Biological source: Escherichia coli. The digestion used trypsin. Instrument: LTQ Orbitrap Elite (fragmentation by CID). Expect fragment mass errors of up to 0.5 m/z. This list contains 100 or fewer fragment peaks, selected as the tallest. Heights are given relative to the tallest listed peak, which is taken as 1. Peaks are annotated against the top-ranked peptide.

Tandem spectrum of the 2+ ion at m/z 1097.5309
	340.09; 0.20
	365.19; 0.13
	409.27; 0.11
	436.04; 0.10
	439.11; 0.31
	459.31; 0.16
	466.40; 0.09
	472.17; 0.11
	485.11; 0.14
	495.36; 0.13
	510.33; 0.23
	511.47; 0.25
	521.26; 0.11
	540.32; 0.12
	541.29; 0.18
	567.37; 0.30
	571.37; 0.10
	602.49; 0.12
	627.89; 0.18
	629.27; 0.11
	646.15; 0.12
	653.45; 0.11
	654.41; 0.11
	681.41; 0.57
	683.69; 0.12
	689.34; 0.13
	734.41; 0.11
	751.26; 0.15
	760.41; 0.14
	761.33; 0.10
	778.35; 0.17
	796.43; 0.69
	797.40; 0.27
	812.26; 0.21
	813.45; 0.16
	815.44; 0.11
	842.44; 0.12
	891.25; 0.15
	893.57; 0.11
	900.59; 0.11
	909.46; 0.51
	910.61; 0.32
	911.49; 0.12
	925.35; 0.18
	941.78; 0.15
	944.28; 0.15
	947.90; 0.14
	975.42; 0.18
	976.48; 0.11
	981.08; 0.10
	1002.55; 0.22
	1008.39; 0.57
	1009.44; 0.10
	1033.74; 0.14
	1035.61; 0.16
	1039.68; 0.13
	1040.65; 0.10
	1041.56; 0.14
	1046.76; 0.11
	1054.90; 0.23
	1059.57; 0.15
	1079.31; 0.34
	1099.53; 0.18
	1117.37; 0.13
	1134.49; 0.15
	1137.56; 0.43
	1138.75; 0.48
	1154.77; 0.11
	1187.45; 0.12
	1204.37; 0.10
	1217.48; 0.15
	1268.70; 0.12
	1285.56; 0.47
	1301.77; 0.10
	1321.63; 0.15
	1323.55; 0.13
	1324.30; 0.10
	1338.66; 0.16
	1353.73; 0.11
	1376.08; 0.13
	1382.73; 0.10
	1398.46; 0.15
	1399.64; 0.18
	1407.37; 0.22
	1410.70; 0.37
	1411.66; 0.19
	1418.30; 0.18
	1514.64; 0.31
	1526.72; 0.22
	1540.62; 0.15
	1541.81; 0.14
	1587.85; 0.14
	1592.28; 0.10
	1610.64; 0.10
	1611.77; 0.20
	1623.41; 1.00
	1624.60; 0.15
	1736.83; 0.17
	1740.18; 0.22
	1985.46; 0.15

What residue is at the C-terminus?
Arginine, R.

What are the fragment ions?
439.11 is y3 +TYR | 510.33 is y4 +A | 567.37 is y5 +G | 681.41 is y6 +N | 796.43 is y7 +D | 909.46 is y8 +L | 1008.39 is y9 +V | 1137.56 is y10 +E | 1323.55 is y11 +W | 1410.70 is y12 +S | 1610.64 is y14 +AE | 1285.56 is b11 | 778.35 is y7-H2O | 797.40 is y7 iso1 | 910.61 is y8 iso1 | 1009.44 is y9 iso1 | 1411.66 is y12 iso1

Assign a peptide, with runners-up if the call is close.
LMPELAESWEVLDNGATYR
Confidence: 0.99
Alternative assignments: none close

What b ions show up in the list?
b11.

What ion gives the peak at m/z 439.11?
Peak at m/z 439.11, assigned y3: the last 3 residues (TYR), charge 1+.

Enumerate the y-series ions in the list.
y3, y4, y5, y6, y7, y8, y9, y10, y11, y12 and y14.